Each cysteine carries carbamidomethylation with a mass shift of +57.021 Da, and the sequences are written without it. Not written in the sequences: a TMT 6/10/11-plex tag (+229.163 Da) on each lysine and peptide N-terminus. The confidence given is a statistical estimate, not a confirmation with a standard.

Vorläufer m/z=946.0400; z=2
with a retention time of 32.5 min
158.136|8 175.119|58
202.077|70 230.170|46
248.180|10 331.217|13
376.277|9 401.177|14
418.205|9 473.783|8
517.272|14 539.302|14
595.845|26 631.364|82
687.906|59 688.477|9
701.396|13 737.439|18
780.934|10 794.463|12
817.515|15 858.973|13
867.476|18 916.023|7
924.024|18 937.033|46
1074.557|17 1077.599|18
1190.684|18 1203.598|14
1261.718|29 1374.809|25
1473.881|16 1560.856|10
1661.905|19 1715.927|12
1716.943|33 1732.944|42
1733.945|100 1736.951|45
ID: TKEEMIAIVNER
Reliability: 99%
Mods: only the fixed ones
Calculated mass: 1890.0650 Da
Mass error: +0.2 ppm
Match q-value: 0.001
Source protein: Uncharacterized protein (EU348_18865, A0A411DRZ5)
Precursor neutral mass: 1890.065 Da
Interpreted peaks: 175.119 [y(1)]; 418.205 [y(3)]; 517.272 [y(4)]; 701.396 [y(6)]; 1074.557 [y(9)]; 1203.598 [y(10)]; 1560.856 [y(11)]; 780.934 [y(11)++]; 331.217 [b(1)]; 688.477 [b(2)]; 817.515 [b(3)]; 1077.599 [b(5)]; 1190.684 [b(6)]; 595.845 [b(6)++]; 1261.718 [b(7)]; 631.364 [b(7)++]; 1374.809 [b(8)]; 687.906 [b(8)++]; 1473.881 [b(9)]; 737.439 [b(9)++]; 794.463 [b(10)++]; 1716.943 [b(11)]; 858.973 [b(11)++]; 401.177 [y(3)-NH3]; 937.033 [parent-H2O++]; 230.170 [whole tag]

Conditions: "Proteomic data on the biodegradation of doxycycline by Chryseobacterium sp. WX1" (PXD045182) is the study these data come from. Species of origin: Chryseobacterium sp. P567. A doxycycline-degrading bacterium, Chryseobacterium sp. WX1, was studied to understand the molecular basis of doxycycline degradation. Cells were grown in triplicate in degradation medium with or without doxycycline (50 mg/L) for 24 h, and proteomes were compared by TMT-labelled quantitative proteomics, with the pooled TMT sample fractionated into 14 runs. The proteins had been digested by trypsin. Measured on Orbitrap Exploris 480 (HCD).